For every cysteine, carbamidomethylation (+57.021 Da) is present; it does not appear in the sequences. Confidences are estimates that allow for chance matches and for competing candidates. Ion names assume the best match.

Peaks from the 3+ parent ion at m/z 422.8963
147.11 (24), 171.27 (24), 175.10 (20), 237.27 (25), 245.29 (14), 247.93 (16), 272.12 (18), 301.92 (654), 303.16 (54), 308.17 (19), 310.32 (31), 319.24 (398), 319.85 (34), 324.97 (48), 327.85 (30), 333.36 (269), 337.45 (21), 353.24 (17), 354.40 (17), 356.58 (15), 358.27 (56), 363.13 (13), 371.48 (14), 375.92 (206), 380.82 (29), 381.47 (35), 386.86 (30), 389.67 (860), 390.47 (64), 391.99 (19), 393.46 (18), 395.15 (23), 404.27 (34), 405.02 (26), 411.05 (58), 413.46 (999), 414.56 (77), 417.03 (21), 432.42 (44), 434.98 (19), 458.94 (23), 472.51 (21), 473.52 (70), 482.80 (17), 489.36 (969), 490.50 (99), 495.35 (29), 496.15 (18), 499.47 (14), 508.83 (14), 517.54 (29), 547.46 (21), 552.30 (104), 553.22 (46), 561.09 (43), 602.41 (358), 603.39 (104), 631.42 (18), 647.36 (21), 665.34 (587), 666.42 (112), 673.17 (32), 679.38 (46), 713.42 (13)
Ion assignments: {"y1": 147.11, "y4": 432.42, "y5": 489.36, "y6": 602.41, "y6²⁺": 301.92, "y7²⁺": 358.27, "y8²⁺": 386.86, "b2": 237.27, "b4": 495.35, "b5": 552.30, "b6": 665.34, "b6²⁺": 333.36, "b7²⁺": 389.67, "b6-H2O": 647.36, "y5+i": 490.50, "b5+i": 553.22, "y6+i": 603.39, "b6+i": 666.42}
Best candidate: VHEEGILGEGVK
Confidence: near certain
Formula: C55H91N15O19; Monoisotopic mass: 1265.6616 Da; Mass error: +4.3 ppm; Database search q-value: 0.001; Protein: Peptidase S8/S53 domain-containing protein (M408DRAFT_65702, A0A0C2XPC3); Location: 146-157; Taxon: Serendipita vermifera; Order not shown by the fragments: V1-H2, E9-V11

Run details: Derived from Serendipita vermifera MAFF 305830. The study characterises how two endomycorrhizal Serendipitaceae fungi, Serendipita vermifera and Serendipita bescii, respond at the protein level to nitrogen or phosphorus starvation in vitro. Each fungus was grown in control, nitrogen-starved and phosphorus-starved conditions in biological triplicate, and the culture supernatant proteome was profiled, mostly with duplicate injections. Fungal material lysed in SDS buffer, proteins TCA-precipitated, denatured, reduced and trypsin-digested; peptides analysed by two-dimensional LC-MS/MS on an LTQ Orbitrap. The sample: method: 2D LC-MS/MS, LTQ Orbitrap. The digestion used trypsin. Low-resolution MS/MS; allow 0.5 m/z on fragment masses.